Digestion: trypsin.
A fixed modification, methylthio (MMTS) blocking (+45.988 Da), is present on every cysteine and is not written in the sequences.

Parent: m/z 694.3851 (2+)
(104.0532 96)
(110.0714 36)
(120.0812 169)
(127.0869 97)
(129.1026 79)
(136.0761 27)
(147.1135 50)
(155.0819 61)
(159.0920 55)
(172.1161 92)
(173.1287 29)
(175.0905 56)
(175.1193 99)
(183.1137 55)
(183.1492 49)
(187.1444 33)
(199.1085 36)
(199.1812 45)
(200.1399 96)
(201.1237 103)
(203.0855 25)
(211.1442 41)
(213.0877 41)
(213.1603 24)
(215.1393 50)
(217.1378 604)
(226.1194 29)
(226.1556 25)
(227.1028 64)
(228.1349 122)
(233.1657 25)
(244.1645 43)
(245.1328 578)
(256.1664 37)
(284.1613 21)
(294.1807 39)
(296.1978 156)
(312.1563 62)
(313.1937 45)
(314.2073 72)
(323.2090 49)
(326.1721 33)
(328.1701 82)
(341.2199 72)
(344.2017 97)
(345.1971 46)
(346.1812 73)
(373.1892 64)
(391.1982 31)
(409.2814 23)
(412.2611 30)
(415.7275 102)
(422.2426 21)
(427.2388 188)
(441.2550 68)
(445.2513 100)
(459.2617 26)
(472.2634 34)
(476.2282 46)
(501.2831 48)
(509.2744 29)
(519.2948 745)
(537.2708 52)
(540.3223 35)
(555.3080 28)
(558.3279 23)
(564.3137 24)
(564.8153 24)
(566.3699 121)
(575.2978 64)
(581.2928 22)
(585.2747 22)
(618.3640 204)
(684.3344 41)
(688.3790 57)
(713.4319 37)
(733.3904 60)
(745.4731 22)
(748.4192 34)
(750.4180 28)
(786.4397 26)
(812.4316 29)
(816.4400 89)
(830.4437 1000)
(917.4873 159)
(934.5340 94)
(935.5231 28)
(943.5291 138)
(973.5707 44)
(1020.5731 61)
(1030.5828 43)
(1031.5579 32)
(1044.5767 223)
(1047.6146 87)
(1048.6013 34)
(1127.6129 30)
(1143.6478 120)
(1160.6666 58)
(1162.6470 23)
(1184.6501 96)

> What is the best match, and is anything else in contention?
MLVTLPDVPGAFK - 99%

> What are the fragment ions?
- y(8), 830.4437
- y(5), 519.2948
- a(2), 217.1378
- b(2), 245.1328
- y(10), 1044.5767
- y(6), 618.3640
- b(4)-H2O, 427.2388
- immonium F, 120.0812
- internal LVT-H2O, 296.1978
- y(9), 943.5291
- y(11), 1143.6478
- internal VT, 201.1237
- y(8)^2, 415.7275
- b(4), 445.2513
- internal PG-CO, 127.0869
- b(3), 344.2017
- immonium M, 104.0532
- y(1)-H2O, 129.1026
- internal LVT, 314.2073
- internal PGAF, 373.1892
- internal PDV, 312.1563
- internal PG, 155.0819
- y(7), 733.3904
- internal VT-H2O, 183.1137
- internal PDVPGA, 537.2708
- y(1), 147.1135
- internal TL, 215.1393
- internal LP-CO, 183.1492
- internal LP, 211.1442
- internal PD, 213.0877
- y(2), 294.1807
- b(5)-H2O, 540.3223
- y(9)^2, 472.2634
- internal LPD, 326.1721
- internal TL-CO, 187.1444
- y(8)-H2O, 812.4316
- internal PGA, 226.1194
- internal VT-CO, 173.1287
- internal LV, 213.1603
- y(4), 422.2426

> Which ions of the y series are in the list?
y1, y2, y4, y5, y6, y7, y8, y9, y10 and y11.

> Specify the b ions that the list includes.
b2, b3 and b4.